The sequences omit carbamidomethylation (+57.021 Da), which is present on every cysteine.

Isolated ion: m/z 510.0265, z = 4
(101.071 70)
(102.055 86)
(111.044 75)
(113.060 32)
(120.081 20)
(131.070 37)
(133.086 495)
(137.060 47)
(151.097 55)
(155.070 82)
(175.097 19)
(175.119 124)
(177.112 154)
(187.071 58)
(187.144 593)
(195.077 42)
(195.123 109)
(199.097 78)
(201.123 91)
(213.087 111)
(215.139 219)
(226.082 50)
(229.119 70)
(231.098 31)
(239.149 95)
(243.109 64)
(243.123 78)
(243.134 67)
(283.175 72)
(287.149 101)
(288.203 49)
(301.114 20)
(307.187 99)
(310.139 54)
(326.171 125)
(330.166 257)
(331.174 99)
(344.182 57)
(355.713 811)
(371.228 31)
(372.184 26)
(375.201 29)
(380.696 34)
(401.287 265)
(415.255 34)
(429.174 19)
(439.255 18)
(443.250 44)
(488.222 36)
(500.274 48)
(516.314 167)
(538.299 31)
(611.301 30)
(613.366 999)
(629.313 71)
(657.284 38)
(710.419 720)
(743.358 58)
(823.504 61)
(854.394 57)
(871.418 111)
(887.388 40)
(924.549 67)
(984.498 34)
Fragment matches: 101.07 = imm Q, 102.06 = imm E, 175.12 = y1, 187.07 = GE internal, 187.14 = a2, 201.12 = LD-CO internal, 213.09 = PD internal, 215.14 = b2, 229.12 = LD internal, 231.10 = ET internal, 243.11 = NQ internal, 243.13 = LE internal, 288.20 = y2, 301.11 = GEN internal, 307.19 = y5++, 310.14 = PPD internal, 326.17 = PDL internal, 330.17 = b3, 344.18 = LET internal, 355.71 = y6++, 401.29 = y3, 415.26 = a4, 429.17 = GENQ internal, 439.26 = PDLL internal, 443.25 = b4, 500.27 = b5, 516.31 = y4, 611.30 = b6-H2O, 613.37 = y5, 629.31 = b6, 710.42 = y6, 743.36 = b7, 823.50 = y7, 854.39 = b8-NH3, 871.42 = b8, 924.55 = y8, 984.50 = b9
Putative peptide: TLDLGENQLETLPPDLLR
Reliability: secure
Calculated mass: 2036.0790 Da; Error: -1.0 ppm; Explained intensity: 74%; Protein: Leucine-rich alpha-2-glycoprotein (LRG1, P02750); Position in protein: 192-209; Protein's organism: Homo sapiens; Neutral mass: 2036.077 Da

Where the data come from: Origin (species): Homo sapiens. Recorded for this sample: extract: depleted plasma, basic reversed-phase peptide fraction; fraction: 1. Proteolysis was carried out with trypsin. How were the ions fragmented? By HCD.